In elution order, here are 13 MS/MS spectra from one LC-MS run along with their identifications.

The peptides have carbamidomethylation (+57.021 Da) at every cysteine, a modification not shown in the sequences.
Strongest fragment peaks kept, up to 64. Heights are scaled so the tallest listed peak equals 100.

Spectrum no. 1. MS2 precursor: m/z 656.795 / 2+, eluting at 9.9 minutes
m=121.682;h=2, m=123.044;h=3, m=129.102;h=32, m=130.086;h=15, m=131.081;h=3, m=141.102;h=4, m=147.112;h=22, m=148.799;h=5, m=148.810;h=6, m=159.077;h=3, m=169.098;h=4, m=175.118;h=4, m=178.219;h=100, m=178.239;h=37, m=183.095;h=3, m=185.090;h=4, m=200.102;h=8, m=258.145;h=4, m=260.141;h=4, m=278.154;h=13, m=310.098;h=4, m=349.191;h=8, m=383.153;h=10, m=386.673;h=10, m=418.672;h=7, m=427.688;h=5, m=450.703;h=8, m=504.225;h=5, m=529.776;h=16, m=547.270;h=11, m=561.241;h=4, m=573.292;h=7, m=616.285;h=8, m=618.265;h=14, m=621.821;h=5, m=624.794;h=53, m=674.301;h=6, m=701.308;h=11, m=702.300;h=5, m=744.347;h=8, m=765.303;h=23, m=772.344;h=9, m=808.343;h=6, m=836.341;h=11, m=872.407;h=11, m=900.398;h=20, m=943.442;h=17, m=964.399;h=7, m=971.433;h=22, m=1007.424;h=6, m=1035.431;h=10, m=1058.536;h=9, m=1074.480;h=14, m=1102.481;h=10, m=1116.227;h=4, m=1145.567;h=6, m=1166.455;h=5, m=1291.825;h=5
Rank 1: RSMEGGM[Oxidation]AQAMK (very high, 99%)
Mods: oxidation on M7 | Formula: C50H89N17O18S3 | Explained intensity: 46% | Measured neutral mass: 1311.575 Da
Peak assignments: {"y1 +K": 147.112, "y2 +M": 278.154, "y3 +A": 349.191, "b4": 504.225, "b5 +G": 561.241, "b6 +G": 618.265, "b7 +M[Oxidation]": 765.303, "b7^2": 383.153, "b8 +A": 836.341, "b8^2": 418.672, "b9 +Q": 964.399, "b10 +A": 1035.431, "b11 +M": 1166.455, "y1-18": 129.102, "y1-17": 130.086, "y2-18": 260.141, "b8-64": 772.344, "b9-64": 900.398, "b10-64": 971.433, "b11-64": 1102.481, "a8": 808.343, "precursor-64^2": 624.794}

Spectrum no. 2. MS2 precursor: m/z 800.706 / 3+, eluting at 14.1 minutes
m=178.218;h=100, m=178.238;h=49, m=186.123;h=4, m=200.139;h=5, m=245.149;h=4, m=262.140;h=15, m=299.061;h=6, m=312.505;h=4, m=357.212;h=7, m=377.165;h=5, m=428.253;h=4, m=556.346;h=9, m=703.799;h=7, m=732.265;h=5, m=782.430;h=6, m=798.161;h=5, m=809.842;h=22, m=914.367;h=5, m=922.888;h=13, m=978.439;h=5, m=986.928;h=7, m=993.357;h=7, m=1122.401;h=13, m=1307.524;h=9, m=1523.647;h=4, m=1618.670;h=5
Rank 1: KEVAKPEPDVGKEDEENEDDK (very high, 99%)
Mods: none | Formula: C99H158N26O43 | Explained intensity: 47% | Measured neutral mass: 2399.096 Da
Peak assignments: {"y2 +DK": 262.140, "y3 +D": 377.165, "y8": 993.357, "y9 +E": 1122.401, "y11 +GK": 1307.524, "y12^2 +V": 703.799, "y14 +PD": 1618.670, "y14^2": 809.842, "y16^2 +PE": 922.888, "y17^2 +K": 986.928, "b3 +KEV": 357.212, "b4 +A": 428.253, "b5 +K": 556.346, "b7 +PE": 782.430, "y6-17": 732.265, "y16-17^2": 914.367, "y17-17^2": 978.439, "internal GK": 186.123, "internal AK": 200.139}

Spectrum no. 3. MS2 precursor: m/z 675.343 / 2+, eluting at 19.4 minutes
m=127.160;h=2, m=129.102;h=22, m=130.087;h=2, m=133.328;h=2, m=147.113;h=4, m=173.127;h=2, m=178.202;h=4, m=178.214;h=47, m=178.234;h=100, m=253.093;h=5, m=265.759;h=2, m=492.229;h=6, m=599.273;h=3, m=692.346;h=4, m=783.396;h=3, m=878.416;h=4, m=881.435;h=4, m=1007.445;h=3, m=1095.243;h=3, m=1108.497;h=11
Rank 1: KITEGESITEDK (high, 90%)
Mods: none | Formula: C56H96N14O24 | Explained intensity: 24% | Measured neutral mass: 1348.671 Da
Peak assignments: {"y1 +K": 147.113, "y4 +TED": 492.229, "y6 +SI": 692.346, "y8 +GE": 878.416, "y9 +E": 1007.445, "y10 +T": 1108.497, "y1-18": 129.102, "y1-17": 130.087}

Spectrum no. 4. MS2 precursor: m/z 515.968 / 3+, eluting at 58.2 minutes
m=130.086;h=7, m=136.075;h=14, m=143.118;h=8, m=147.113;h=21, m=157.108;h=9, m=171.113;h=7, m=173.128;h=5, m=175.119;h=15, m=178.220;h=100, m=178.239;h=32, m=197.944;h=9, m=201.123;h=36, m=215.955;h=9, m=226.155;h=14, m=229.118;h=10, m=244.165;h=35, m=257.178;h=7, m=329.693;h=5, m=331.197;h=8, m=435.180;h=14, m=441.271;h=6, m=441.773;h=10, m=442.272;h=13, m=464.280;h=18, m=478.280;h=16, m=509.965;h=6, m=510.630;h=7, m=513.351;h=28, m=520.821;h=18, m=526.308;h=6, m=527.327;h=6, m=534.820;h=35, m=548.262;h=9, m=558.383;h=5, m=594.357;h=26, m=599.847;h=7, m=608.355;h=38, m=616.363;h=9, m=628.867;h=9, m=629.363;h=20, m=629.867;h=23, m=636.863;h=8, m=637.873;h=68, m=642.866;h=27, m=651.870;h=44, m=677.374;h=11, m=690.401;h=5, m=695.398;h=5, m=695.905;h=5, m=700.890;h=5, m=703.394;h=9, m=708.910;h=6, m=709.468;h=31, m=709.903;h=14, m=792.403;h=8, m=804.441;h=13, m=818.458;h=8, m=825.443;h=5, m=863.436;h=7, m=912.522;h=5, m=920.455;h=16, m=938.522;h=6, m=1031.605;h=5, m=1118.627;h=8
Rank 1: RPFTRPSILFSPK (very high, 99%)
Mods: none | Formula: C73H116N20O17 | Explained intensity: 35% | Measured neutral mass: 1544.882 Da
Peak assignments: {"y1 +K": 147.113, "y2 +P": 244.165, "y3 +S": 331.197, "y12^2": 695.398, "b5^2": 329.693, "b8^2 +PSI": 478.280, "b9^2 +L": 534.820, "b10^2 +F": 608.355, "b11^2 +S": 651.870, "y1-17": 130.086, "y2-18": 226.155, "y11-18^2": 637.873, "b7-17": 825.443, "b8-17": 938.522, "b9-17^2": 526.308, "b11-18^2": 642.866, "precursor-18^3": 509.965, "y12^2 M+1": 695.905}

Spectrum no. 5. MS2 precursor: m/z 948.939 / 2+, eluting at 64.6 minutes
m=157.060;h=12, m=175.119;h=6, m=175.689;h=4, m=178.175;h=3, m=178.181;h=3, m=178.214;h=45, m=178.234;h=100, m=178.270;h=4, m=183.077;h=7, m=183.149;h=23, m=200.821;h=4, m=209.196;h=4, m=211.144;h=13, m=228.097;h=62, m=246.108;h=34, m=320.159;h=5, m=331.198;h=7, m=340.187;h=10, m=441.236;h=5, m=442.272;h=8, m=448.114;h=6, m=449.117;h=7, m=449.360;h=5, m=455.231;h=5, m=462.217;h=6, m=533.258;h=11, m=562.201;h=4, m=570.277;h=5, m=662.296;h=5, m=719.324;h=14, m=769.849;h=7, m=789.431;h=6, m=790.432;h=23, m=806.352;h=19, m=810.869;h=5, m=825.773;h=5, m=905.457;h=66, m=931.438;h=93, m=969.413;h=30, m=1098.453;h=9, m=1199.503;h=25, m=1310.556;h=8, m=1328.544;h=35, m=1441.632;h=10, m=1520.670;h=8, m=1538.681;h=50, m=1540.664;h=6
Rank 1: SSALPIETEYSGEAGEEK (very high, 99%)
Mods: none | Formula: C80H125N19O34 | Explained intensity: 47% | Measured neutral mass: 1895.863 Da
Peak assignments: {"y4": 462.217, "y5 +A": 533.258, "y6 +E": 662.296, "y7 +G": 719.324, "y8 +S": 806.352, "y9 +Y": 969.413, "y10 +E": 1098.453, "y11 +T": 1199.503, "y12 +E": 1328.544, "y13 +I": 1441.632, "y14 +P": 1538.681, "y14^2": 769.849, "b3 +SSA": 246.108, "y14-18": 1520.670, "b2-18": 157.060, "b3-18": 228.097, "internal LP-28": 183.149, "internal LP": 211.144, "internal PIE": 340.187, "internal PIET": 441.236, "internal PIETE": 570.277}

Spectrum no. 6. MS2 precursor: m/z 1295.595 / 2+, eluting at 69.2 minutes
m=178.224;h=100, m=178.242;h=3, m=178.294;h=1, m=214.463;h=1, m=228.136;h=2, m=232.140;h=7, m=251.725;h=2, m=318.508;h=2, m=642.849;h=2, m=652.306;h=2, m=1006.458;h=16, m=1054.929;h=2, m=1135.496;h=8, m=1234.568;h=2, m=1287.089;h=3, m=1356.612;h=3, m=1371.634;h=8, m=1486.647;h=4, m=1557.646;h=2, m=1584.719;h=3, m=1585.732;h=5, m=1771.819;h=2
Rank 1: VQESNNFSVVDHVEPQEAAYDGR (high, 90%)
Mods: none | Formula: C110H164N32O41 | Explained intensity: 36% | Measured neutral mass: 2589.175 Da
Peak assignments: {"y2 +GR": 232.140, "y6": 652.306, "y9 +PQE": 1006.458, "y10 +E": 1135.496, "y11 +V": 1234.568, "y12 +H": 1371.634, "y13 +D": 1486.647, "y14 +V": 1585.732, "y16 +SV": 1771.819, "b2 +VQ": 228.136, "b12": 1356.612, "b14 +VE": 1584.719, "precursor-17^2": 1287.089}

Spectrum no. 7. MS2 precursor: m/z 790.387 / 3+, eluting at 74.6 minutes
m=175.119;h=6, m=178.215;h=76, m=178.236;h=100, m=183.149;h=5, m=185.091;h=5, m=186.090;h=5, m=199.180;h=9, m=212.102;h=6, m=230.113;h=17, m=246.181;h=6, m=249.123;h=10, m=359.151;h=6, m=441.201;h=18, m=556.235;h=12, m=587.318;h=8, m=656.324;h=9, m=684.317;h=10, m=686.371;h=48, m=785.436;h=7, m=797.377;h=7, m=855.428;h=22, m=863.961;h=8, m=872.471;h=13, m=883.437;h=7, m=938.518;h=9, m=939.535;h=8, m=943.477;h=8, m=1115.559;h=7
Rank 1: TQESPLPSGAQDANTSVPLDDVK (high, 90%)
Mods: none | Formula: C99H161N27O40 | Explained intensity: 31% | Measured neutral mass: 2368.139 Da
Peak assignments: {"y2 +VK": 246.181, "y6": 686.371, "y7 +V": 785.436, "y8 +S": 872.471, "b2 +TQ": 230.113, "b3 +E": 359.151, "b6 +SPL": 656.324, "b2-18": 212.102, "internal PLDD": 441.201, "internal PSGAQD": 556.235}

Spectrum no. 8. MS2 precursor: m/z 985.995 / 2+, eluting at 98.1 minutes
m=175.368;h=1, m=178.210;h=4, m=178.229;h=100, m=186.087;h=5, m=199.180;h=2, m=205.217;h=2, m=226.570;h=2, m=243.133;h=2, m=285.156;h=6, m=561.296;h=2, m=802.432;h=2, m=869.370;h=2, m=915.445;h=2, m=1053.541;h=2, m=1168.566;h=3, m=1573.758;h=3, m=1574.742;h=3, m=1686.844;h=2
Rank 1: NAVLEYIDNHALGDEGIK (high, 90%)
Mods: none | Formula: C86H135N23O30 | Explained intensity: 18% | Measured neutral mass: 1969.975 Da
Peak assignments: {"y5": 561.296, "y8 +ALG": 802.432, "y10 +NH": 1053.541, "y11 +D": 1168.566, "y14 +EYI": 1573.758, "y15 +L": 1686.844, "b2 +NA": 186.087, "b3 +V": 285.156}

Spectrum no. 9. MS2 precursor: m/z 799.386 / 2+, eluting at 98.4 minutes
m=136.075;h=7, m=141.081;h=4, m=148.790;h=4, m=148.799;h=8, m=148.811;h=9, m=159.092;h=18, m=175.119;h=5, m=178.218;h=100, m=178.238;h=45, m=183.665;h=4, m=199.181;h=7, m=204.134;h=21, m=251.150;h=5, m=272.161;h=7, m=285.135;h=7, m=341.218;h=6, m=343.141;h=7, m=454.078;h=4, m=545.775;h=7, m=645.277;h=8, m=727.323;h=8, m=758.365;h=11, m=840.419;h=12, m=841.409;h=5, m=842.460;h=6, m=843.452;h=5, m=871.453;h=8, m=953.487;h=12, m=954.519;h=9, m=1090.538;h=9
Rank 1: SSWFHLLSASYDGK (high, 90%)
Mods: none | Formula: C74H104N18O22 | Explained intensity: 38% | Measured neutral mass: 1596.757 Da
Peak assignments: {"y2 +GK": 204.134, "y7": 727.323, "y8 +L": 840.419, "y9 +L": 953.487, "y10 +H": 1090.538, "y10^2": 545.775, "b5": 645.277, "b6 +L": 758.365, "b7 +L": 871.453, "b3-18": 343.141, "a7": 843.452, "internal LSA": 272.161, "imm. Y": 136.075, "imm. W": 159.092}

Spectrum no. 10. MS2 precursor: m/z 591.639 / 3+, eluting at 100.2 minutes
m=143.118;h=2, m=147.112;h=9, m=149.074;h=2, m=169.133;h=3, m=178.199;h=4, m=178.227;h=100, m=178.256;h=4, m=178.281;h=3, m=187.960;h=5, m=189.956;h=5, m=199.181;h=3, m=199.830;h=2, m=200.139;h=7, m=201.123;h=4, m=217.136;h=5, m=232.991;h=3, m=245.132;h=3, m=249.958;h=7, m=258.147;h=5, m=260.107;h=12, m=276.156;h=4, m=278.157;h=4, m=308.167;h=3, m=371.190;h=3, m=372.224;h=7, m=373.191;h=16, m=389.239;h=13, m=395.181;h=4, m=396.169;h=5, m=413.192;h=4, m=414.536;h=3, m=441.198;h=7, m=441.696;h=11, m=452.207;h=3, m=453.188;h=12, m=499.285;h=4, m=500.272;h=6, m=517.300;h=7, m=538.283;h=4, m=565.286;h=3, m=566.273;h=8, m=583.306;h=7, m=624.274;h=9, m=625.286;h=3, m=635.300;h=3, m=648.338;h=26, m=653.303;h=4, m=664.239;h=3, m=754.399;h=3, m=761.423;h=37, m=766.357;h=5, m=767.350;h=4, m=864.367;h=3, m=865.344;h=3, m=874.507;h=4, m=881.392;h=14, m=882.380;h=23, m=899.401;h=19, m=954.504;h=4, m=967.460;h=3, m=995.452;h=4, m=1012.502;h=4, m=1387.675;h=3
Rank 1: QFHGLSNDILMQLEK (very high, 99%)
Mods: none | Formula: C78H125N21O24S | Explained intensity: 58% | Measured neutral mass: 1771.895 Da
Peak assignments: {"y1 +K": 147.112, "y2 +E": 276.156, "y3 +L": 389.239, "y4 +Q": 517.300, "y5 +M": 648.338, "y6 +L": 761.423, "y7 +I": 874.507, "b3 +QFH": 413.192, "b5 +GL": 583.306, "b8 +SND": 899.401, "y2-18": 258.147, "y4-18": 499.285, "y4-17": 500.272, "b3-18": 395.181, "b3-17": 396.169, "b4-18": 452.207, "b4-17": 453.188, "b5-18": 565.286, "b5-17": 566.273, "b6-17": 653.303, "b7-18": 766.357, "b7-17": 767.350, "b8-18": 881.392, "b8-17": 882.380, "b8-18^2": 441.198, "b8-17^2": 441.696, "b9-17": 995.452, "internal LS": 201.123, "internal LM-28": 217.136, "internal LM": 245.132, "internal MQ": 260.107, "internal LMQ": 373.191}

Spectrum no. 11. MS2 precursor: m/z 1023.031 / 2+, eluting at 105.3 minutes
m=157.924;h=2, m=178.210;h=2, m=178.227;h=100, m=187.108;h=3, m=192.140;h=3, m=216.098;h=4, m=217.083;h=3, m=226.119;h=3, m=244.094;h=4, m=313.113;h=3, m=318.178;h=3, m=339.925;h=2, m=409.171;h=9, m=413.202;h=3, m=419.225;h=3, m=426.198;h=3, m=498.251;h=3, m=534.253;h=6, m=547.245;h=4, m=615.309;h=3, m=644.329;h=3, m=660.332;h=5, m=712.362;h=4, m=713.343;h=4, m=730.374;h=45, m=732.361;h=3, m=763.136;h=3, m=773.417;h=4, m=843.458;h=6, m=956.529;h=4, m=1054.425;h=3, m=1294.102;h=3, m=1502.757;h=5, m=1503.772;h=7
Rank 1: GADVSLPATNYLIPVDTNGK (high, 90%)
Mods: none | Formula: C90H145N23O31 | Explained intensity: 35% | Measured neutral mass: 2044.047 Da
Peak assignments: {"y3 +NGK": 318.178, "y4 +T": 419.225, "y5 +D": 534.253, "y7 +PV": 730.374, "y8 +I": 843.458, "b3 +GAD": 244.094, "y2-17": 187.108, "y6-18": 615.309, "y7-18": 712.362, "y7-17": 713.343, "a3": 216.098, "internal PVDT": 413.202, "internal PATNYL": 660.332}

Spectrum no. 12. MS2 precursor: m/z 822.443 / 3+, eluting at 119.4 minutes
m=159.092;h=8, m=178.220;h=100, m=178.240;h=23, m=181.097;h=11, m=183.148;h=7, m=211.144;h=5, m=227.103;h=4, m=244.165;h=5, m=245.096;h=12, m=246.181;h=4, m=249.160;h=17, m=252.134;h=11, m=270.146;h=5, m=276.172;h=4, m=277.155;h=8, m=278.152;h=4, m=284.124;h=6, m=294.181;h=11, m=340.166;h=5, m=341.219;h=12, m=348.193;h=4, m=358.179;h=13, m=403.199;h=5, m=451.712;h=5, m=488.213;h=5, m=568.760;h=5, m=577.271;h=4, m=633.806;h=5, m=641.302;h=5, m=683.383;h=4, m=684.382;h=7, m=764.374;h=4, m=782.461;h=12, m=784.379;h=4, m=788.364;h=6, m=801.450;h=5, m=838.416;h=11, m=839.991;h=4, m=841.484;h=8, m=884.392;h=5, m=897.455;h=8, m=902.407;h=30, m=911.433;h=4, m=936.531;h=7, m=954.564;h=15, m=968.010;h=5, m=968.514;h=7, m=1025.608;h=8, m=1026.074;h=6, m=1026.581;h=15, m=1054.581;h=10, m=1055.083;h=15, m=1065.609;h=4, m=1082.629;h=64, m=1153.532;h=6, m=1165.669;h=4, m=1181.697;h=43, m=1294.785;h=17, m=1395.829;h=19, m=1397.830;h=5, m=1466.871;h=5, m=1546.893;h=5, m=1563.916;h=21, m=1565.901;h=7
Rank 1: M[Oxidation]PIGPEFNPATIVGALNRPEVVK (very high, 99%)
Mods: oxidation on M1 | Formula: C111H181N29O32S | Explained intensity: 58% | Measured neutral mass: 2464.307 Da
Peak assignments: {"y2 +VK": 246.181, "y7": 841.484, "y8 +L": 954.564, "y9 +A": 1025.608, "y10 +G": 1082.629, "y11 +V": 1181.697, "y12 +I": 1294.785, "y13 +T": 1395.829, "y14 +A": 1466.871, "y15 +P": 1563.916, "y15^2": 782.461, "y19^2": 1026.074, "y20^2 +G": 1054.581, "b2 +M[Oxidation]P": 245.096, "b3 +I": 358.179, "b6 +GPE": 641.302, "b7 +F": 788.364, "b8 +N": 902.407, "y10-17": 1065.609, "y15-17": 1546.893, "b2-64": 181.097, "b3-64": 294.181, "b3-18": 340.166, "b8-18": 884.392, "b11-18": 1153.532, "internal PI-28": 183.148, "internal PI": 211.144, "internal PE": 227.103, "internal PAT-18": 252.134, "internal PAT": 270.146, "internal GPE": 284.124, "internal IVGA": 341.219, "internal PEFN": 488.213, "y20^2 M+1": 1055.083}

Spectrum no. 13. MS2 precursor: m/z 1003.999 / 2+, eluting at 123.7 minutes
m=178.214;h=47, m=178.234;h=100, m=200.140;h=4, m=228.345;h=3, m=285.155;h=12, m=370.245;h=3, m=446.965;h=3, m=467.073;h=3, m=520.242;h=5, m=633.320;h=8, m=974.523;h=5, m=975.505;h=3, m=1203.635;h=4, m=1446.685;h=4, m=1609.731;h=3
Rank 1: LGNIYDEEVDLLLNDGSK (high, 90%)
Mods: none | Formula: C87H139N21O33 | Explained intensity: 18% | Measured neutral mass: 2005.983 Da
Peak assignments: {"y5": 520.242, "y6 +L": 633.320, "y9 +DLL": 974.523, "y13": 1446.685, "y14 +Y": 1609.731, "b3 +LGN": 285.155}

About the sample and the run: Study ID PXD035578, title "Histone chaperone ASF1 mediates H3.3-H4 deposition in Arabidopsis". This sample is of Arabidopsis thaliana origin. Recorded for this sample: strain: Col-0; method: IP-MS, 140 min gradient, Orbitrap. The proteins had been digested by trypsin. Fragmentation was carried out by HCD.